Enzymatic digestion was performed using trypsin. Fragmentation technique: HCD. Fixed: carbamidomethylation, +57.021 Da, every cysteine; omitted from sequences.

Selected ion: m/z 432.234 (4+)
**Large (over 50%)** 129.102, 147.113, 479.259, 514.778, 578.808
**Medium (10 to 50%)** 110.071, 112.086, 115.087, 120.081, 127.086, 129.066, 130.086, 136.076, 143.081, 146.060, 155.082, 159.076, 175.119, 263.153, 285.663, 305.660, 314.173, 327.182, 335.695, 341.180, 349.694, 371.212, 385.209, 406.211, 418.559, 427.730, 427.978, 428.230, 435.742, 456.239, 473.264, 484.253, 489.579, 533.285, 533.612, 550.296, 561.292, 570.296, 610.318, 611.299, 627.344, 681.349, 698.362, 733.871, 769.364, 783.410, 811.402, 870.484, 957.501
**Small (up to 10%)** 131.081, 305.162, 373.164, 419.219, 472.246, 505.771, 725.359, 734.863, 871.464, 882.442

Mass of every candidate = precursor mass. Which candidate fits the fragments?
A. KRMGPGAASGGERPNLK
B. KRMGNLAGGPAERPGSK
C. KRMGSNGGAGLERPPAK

A
b and y ions that find a matching peak: 20 for A, 6 for B and 5 for C.

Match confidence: confident, 99%
Peak identities: 479.259 -> y9++, 129.102 -> y1-H2O, 514.778 -> y10++, 147.113 -> y1, 578.808 -> y12++, 130.086 -> y1-NH3, 435.742 -> y8++, 456.239 -> b4-NH3, 428.230 -> precursor-NH3++++ M+1, 733.871 -> b15++, 550.296 -> y11++, 427.978 -> precursor-NH3++++, 385.209 -> b8++, 349.694 -> b7++, 957.501 -> y9, 473.264 -> b4, 610.318 -> b6-NH3, 870.484 -> y8, 489.579 -> b15+++, 627.344 -> b6, 341.180 -> b7-NH3++, 681.349 -> b7-NH3, 115.087 -> internal AA-CO, 155.082 -> internal GP, 314.173 -> b6++, 285.663 -> b5++, 127.086 -> internal GP-CO, 305.660 -> b6-NH3++, 533.285 -> y16+++, 418.559 -> y13+++, 427.730 -> precursor-H2O++++, 143.081 -> internal AA, 112.086 -> immonium R-NH3, 129.066 -> internal GA, 159.076 -> internal AS, 570.296 -> y12-NH3++, 505.771 -> y10-H2O++, 419.219 -> b13+++, 725.359 -> b15-NH3++, 131.081 -> internal AS-CO, 305.162 -> b10+++